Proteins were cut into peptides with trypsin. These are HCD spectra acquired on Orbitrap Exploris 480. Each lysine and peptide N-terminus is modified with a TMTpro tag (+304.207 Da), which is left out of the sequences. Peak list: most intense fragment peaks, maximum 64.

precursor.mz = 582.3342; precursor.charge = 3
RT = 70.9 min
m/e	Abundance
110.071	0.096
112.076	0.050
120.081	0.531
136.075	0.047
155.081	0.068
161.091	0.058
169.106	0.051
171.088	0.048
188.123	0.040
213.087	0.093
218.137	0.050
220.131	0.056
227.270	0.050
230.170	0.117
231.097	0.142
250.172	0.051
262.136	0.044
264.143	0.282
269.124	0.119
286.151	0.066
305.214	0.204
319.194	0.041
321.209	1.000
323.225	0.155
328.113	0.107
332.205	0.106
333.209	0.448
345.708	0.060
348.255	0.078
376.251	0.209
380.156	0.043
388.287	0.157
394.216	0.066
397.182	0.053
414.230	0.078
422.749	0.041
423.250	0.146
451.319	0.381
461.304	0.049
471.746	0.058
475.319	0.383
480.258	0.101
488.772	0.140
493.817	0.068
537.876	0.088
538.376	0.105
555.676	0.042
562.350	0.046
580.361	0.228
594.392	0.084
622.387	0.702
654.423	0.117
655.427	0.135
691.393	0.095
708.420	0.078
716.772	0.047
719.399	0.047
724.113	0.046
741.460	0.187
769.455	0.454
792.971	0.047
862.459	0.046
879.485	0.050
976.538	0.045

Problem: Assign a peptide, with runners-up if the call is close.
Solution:
1) AVFFPGNQEK: high

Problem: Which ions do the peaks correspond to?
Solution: 622.387 = b3, 120.081 = imm F, 769.455 = b4, 475.319 = b2, 451.319 = y1, 580.361 = y2, 376.251 = b1, 305.214 = tag ion, 741.460 = a4, 488.772 = y6 2+, 269.124 = internal PGN, 480.258 = y6-NH3 2+, 691.393 = y3-NH3, 594.392 = a3, 348.255 = a1, 708.420 = y3, 155.081 = internal PG, 345.708 = y3-H2O 2+, 397.182 = internal PGNQ, 879.485 = y5, 562.350 = y2-H2O, 862.459 = y5-NH3, 976.538 = y6

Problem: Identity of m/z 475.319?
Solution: The peak at m/z 475.319 is b2: the first 2 residues (AV), charge 1+.

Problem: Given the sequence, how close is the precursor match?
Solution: Calculated m/z: 582.3341; error: +0.2 ppm.